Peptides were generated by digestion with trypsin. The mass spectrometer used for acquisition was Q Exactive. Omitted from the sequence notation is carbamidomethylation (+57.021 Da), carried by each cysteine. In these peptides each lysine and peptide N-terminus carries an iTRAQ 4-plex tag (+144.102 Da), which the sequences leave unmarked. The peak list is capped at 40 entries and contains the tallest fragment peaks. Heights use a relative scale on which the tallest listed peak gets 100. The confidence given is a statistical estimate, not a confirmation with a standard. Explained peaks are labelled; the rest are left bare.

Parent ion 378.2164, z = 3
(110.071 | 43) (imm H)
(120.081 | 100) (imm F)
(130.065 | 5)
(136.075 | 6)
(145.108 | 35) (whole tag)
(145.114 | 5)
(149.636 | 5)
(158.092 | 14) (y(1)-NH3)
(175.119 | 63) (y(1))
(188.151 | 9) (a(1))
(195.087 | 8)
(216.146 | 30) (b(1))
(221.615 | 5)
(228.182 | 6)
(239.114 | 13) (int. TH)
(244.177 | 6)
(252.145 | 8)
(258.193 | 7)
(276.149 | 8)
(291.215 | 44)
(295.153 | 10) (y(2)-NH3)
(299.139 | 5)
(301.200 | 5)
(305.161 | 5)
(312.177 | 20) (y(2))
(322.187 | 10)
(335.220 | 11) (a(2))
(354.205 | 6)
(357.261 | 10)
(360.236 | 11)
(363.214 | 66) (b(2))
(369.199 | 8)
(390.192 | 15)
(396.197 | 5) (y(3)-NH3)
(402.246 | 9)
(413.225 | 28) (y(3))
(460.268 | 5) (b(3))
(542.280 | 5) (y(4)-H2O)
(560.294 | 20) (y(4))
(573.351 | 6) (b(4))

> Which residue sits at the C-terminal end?
R, that is, arginine.

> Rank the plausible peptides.
AFPLFTHR [99%]

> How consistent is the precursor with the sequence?
By calculation the m/z is 378.2176, which means an error of -3.3 ppm.

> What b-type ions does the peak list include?
b1, b2, b3 and b4.

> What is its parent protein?
Probable aminopeptidase NPEPL1 (Npepl1, Q6NSR8), residues 130 to 137.